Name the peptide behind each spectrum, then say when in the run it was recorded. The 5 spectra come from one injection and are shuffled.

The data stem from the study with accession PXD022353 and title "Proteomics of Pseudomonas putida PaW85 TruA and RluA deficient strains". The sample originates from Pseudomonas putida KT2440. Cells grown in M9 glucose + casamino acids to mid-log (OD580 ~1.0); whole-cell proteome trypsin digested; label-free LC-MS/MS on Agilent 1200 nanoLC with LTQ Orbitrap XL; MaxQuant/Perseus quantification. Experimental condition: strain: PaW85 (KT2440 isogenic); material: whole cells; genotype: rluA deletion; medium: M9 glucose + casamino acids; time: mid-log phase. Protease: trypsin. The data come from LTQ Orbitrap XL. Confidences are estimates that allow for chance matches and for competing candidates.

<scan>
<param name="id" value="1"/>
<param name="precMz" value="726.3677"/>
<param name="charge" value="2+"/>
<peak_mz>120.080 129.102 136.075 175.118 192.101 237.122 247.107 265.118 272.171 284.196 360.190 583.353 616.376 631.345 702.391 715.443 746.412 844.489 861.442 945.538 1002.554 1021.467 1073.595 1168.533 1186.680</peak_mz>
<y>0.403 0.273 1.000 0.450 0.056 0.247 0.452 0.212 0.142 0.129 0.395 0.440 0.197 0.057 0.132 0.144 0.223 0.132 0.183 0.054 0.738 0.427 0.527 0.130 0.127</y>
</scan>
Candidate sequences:
1) LGLFC(+57.02)DYPLTPR [99%]
Explained peaks: 136.08 [Y immonium]; 175.12 [y1]; 583.35 [y5]; 1021.47 [y8]; 120.08 [F immonium]; 746.41 [y6]; 861.44 [y7]; 272.17 [y2]; 1168.53 [y9]; 284.20 [b3]
Another precursor seems to contribute: YTLAGTEVSALLGR (2+), giving 265.12 [b2]; 616.38 [y6]; 715.44 [y7]; 844.49 [y8]; 1002.55 [y10]; 1073.60 [y11]; 1186.68 [y12]
tR = 187.8 min

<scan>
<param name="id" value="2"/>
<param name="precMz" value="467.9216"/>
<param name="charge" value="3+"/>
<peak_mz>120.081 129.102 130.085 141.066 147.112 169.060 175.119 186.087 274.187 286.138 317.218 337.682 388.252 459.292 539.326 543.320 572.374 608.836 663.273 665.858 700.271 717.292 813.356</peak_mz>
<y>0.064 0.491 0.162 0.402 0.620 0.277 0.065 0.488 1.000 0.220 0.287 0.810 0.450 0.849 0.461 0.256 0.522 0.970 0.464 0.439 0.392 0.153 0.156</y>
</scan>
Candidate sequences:
1) ANMDREILAAGLK [99%]
Explained peaks: 608.84 [y11(2+)]; 459.29 [y5]; 147.11 [y1]; 572.37 [y6]; 129.10 [y1-H2O]; 186.09 [b2]; 388.25 [y4]; 665.86 [y12(2+)]; 700.27 [b6-NH3]; 317.22 [y3]; 169.06 [b2-NH3]; 543.32 [y10(2+)]; 130.09 [y1-NH3]; 813.36 [b7-NH3]; 717.29 [b6]
tR = 119.0 min

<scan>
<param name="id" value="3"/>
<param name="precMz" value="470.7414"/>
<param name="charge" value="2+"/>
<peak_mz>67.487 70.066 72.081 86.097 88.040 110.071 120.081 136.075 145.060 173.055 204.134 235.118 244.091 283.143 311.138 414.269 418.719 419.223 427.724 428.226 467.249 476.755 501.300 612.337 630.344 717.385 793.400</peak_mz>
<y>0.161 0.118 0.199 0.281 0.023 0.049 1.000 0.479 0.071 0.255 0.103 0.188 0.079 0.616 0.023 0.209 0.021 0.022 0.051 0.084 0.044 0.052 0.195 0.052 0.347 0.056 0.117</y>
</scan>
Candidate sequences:
1) FYESPLGK [99%]
Explained peaks: 120.08 [F immonium]; 283.14 [a2]; 136.08 [Y immonium]; 630.34 [y6]; 86.10 [L/I immonium]; 414.27 [y4]; 501.30 [y5]; 70.07 [P immonium]; 793.40 [y7]; 204.13 [y2]; 612.34 [y6-H2O]; 311.14 [b2]
tR = 93.6 min

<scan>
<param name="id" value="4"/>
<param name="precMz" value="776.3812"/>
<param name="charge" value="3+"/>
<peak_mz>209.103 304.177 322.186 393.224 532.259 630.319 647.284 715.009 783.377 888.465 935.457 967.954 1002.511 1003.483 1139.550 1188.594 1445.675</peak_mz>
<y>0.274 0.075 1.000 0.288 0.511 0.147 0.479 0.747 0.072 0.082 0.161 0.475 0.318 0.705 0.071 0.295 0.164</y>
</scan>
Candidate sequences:
1) ALHAFDQVADAWNLKDGNWR [99%]
Explained peaks: 322.19 [b3]; 715.01 [y18(3+)]; 1003.48 [y17(2+)]; 532.26 [y4]; 647.28 [y5]; 967.95 [y16(2+)]; 1002.51 [y8]; 1188.59 [y9]; 393.22 [b4]; 209.10 [internal HA]; 1445.68 [y12]; 935.46 [b9-H2O]; 630.32 [y10(2+)]; 888.47 [y7]; 304.18 [b3-H2O]; 783.38 [b7]; 1139.55 [b11]
tR = 179.6 min

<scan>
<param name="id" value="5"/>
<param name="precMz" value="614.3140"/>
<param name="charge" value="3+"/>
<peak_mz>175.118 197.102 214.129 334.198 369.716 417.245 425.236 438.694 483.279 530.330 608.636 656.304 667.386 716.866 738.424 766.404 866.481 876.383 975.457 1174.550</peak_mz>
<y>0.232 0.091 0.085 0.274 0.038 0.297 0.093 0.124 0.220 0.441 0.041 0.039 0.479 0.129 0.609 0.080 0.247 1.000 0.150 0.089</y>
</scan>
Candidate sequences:
1) GRPEYSADVQAHLLER [99%]
Explained peaks: 876.38 [b8]; 738.42 [y6]; 667.39 [y5]; 530.33 [y4]; 417.25 [y3]; 334.20 [y5(2+)]; 866.48 [y7]; 175.12 [y1]; 483.28 [y8(2+)]; 975.46 [b9]; 438.69 [b8(2+)]; 425.24 [y7-NH3(2+)]; 197.10 [b2-NH3]; 1174.55 [b11]; 214.13 [b2]; 608.64 [precursor-NH3(3+)]; 656.30 [b12(2+)]; 369.72 [y6(2+)]
tR = 105.1 min